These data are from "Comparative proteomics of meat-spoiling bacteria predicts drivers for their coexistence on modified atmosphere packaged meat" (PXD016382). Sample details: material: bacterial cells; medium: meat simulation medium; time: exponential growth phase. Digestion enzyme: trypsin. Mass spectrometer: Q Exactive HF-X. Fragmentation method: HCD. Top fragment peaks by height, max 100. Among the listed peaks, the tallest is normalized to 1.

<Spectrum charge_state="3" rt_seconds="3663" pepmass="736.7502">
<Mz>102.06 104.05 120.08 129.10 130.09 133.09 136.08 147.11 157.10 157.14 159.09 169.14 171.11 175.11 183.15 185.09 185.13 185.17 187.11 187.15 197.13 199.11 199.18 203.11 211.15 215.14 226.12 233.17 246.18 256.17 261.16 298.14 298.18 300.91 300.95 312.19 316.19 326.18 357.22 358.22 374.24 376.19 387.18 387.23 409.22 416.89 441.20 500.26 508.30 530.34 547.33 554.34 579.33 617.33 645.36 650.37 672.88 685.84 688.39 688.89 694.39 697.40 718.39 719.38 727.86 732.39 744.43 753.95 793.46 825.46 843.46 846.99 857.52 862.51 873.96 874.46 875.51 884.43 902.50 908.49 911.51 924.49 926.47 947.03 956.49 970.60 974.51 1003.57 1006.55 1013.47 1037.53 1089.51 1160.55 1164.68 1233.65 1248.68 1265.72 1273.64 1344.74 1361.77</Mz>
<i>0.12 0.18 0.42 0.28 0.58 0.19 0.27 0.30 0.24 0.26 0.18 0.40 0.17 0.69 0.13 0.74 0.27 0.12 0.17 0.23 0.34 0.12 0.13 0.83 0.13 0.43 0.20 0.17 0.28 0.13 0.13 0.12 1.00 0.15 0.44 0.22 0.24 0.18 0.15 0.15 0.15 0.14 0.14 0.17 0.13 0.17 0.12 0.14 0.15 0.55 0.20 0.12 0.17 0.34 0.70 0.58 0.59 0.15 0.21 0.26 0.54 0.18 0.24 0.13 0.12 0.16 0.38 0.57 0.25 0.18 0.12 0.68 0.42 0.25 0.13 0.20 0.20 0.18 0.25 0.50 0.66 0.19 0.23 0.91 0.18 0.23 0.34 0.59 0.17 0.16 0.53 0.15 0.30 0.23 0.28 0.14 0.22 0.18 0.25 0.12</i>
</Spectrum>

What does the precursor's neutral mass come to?
Result 2207.229 Da; calc: (m/z − 1.00728) × 3.

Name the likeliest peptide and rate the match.
TTLAEWLQTGHILVN[+0.9840]GVQVK
Match probability: 0.99

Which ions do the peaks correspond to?
102.06 = imm(E) | 129.10 = y1-H2O | 130.09 = y1-NH3 | 147.11 = y1 | 157.10 = internal-GV | 157.14 = internal-LA-CO | 159.09 = imm(W) | 175.11 = a2 | 185.09 = b2-H2O | 185.13 = internal-LA | 187.15 = internal-TL-CO | 197.13 = internal-TL-H2O | 203.11 = b2 | 215.14 = internal-TL | 246.18 = y2 | 298.18 = b3-H2O | 316.19 = b3 | 357.22 = y3-NH3 | 374.24 = y3 | 387.23 = b4 | 409.22 = internal-TGHI | 500.26 = internal-LAEW | 530.34 = y5 | 554.34 = y10++ | 645.36 = y6 | 688.39 = y13-H2O++ | 688.89 = y13-NH3++ | 697.40 = y13++ | 744.43 = y7 | 753.95 = y14++ | 846.99 = y15++ | 857.52 = y8 | 902.50 = y16-H2O++ | 911.51 = y16++ | 926.47 = b8-NH3 | 947.03 = y17++ | 970.60 = y9 | 1003.57 = y18++ | 1164.68 = y11

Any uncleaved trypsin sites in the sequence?
There are none.

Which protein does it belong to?
Pseudouridine synthase (C122C_0330, A0A9Q3SXQ6, Leuconostoc gasicomitatum), residues 30 to 49.

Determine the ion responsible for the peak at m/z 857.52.
The ion observed at m/z 857.52 is y8. It represents the last 8 residues (LVNGVQVK), charge 1+.